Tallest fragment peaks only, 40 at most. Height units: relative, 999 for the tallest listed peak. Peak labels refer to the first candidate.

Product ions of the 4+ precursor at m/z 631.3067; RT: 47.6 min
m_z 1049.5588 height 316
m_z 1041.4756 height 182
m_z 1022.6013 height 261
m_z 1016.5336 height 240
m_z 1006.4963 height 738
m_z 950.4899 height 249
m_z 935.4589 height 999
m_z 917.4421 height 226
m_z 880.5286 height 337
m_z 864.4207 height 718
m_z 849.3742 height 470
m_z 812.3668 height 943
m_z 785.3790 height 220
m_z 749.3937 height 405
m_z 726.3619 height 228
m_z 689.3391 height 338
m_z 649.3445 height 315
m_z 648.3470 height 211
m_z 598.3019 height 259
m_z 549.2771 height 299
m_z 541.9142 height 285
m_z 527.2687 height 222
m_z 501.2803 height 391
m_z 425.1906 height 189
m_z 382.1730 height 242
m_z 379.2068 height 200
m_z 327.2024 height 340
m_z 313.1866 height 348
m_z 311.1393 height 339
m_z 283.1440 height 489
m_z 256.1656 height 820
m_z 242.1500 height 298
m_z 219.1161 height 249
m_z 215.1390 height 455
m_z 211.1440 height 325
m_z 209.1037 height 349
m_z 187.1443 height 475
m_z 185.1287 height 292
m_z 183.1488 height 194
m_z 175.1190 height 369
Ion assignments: 175.1190 y1, 283.1440 a2, 311.1393 b2, 379.2068 internal-AVHA, 382.1730 b3, 527.2687 y4, 541.9142 y16³⁺, 598.3019 y5, 689.3391 b6, 726.3619 y7, 812.3668 y16²⁺, 917.4421 y18²⁺, 1041.4756 y10
Top hit: YFAVHAPLPGSGHFADEGAANHTR (fairly confident)
Elemental formula: C113H160N34O33
Calculated monoisotopic mass: 2521.1887 Da
Cleavages seen: 9 of 23
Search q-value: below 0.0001
From protein: N-succinylarginine dihydrolase (astB, Q1DDF6)
Organism: Myxococcus xanthus
Measured neutral mass: 2521.198 Da
Order taken from the database: Y1-F2, V4-A6, P7-L8, P9-F14, A15-E17, G18-A19, N21-T23

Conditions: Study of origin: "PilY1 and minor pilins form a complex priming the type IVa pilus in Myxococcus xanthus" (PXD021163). Sample organism: Myxococcus xanthus DK 1622. Experimental condition: strain: DK1622 derivative. Proteins were digested with trypsin. Measurements were performed with Q Exactive as the instrument.